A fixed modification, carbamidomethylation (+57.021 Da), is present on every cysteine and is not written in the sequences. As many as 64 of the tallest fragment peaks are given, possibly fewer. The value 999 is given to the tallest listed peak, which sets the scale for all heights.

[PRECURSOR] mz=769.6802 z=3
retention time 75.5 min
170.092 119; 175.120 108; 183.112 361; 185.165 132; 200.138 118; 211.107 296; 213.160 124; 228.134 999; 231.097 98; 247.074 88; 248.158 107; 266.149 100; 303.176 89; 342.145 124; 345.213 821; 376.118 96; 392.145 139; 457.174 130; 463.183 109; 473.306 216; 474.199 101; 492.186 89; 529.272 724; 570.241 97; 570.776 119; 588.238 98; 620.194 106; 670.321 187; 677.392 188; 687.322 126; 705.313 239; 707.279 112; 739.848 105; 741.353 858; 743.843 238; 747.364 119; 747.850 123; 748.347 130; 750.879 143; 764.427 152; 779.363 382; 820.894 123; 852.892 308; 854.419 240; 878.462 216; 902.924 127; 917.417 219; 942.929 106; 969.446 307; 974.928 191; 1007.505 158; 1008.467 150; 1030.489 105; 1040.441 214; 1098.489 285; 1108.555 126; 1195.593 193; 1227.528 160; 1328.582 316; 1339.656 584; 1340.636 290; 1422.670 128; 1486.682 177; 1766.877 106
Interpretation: LNMDEFAM(ox)GSSTENSGFKPTK [0.99]
Matched intensity: 56% | Source protein: Glutamyl-tRNA(Gln) amidotransferase subunit A (gatA, A0ABM5LTF3) | Species: Bacillus atrophaeus
Peak labels: 248.16 (y2), 345.21 (y3), 473.31 (y4), 677.39 (y6), 764.43 (y7), 878.46 (y8), 1007.51 (y9), 1108.56 (y10), 1195.59 (y11), 1339.66 (y13), 670.32 (y13²⁺), 1486.68 (y14), 743.84 (y14²⁺), 779.36 (y15²⁺), 852.89 (y16²⁺), 917.42 (y17²⁺), 974.93 (y18²⁺), 1040.44 (y19²⁺), 228.13 (b2), 474.20 (b4), 1422.67 (y14-CH4SO), 747.36 (y15-CH4SO²⁺), 820.89 (y16-CH4SO²⁺), 942.93 (y18-CH4SO²⁺), 211.11 (b2-NH3), 342.15 (b3-NH3), 457.17 (b4-NH3), 200.14 (a2), 748.35 (p-CH4SO³⁺), 231.10 (TE internal), 247.07 (MD internal), 376.12 (MDE internal), 392.15 (DEF internal), 463.18 (DEFA internal)

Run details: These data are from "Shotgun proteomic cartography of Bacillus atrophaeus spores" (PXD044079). The sample is from Bacillus atrophaeus ATCC 9372. The enzyme used for digestion was trypsin. The instrument used was Q Exactive HF.